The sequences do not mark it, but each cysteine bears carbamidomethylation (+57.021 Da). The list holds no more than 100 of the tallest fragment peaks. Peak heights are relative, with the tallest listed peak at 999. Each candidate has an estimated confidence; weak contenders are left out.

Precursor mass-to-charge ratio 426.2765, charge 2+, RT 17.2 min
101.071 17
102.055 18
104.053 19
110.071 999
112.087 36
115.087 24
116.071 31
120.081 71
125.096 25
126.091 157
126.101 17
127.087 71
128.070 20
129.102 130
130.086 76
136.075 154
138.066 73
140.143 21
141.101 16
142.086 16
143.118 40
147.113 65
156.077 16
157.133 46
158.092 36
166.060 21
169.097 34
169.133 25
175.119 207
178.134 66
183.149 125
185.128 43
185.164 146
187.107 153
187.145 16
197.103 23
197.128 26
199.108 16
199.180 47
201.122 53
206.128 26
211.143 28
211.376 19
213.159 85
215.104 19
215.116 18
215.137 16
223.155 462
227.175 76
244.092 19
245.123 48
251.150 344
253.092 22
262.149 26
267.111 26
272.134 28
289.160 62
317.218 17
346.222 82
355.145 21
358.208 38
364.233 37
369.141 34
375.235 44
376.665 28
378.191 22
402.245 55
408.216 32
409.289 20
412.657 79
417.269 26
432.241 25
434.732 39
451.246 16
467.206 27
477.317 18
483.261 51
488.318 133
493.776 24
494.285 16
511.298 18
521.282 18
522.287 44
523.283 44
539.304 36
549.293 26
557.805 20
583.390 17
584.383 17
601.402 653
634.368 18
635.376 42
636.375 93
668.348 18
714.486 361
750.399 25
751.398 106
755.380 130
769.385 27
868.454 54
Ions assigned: immonium H (110.071); immonium R-NH3 (112.087); y_1-NH3 (158.092); y_1 (175.119); internal LL-CO (199.180); internal LS (201.122); a_2 (223.155); internal LL (227.175); y_2-NH3 (245.123); b_2 (251.150); y_2 (262.149); b_3-H2O (346.222); y_3-NH3 (358.208); b_3 (364.233); y_3 (375.235); prec-H2O 2+ (417.269); b_4 (477.317); y_4 (488.318); y_5-H2O (583.390); y_5 (601.402); y_6 (714.486)
Best candidate: HLLLLSR, confident
Molecular formula: C39H70N12O9 | Theoretical neutral mass: 850.5389 Da | Error: -0.5 ppm | Intensity explained: 52% | Measured neutral mass: 850.538 Da | Residues the ladder does not order: none

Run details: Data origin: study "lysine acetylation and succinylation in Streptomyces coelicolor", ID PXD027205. Organism of origin: Streptomyces coelicolor. Mycelium from TSB with 50 mM glucose was lysed in urea buffer with deacetylase inhibitors, TCA-precipitated and trypsin-digested. Acetyl- or succinyl-lysine peptides were enriched with antibody beads and run by nanoLC-MS/MS, data-dependent top 20, on a Q Exactive Orbitrap. The sample: strain: M145; material: mycelium cells; medium: TSB with 50 mM glucose; time: log phase, 2 days. The sample was digested using trypsin. Which instrument and fragmentation? Q Exactive HF-X and HCD.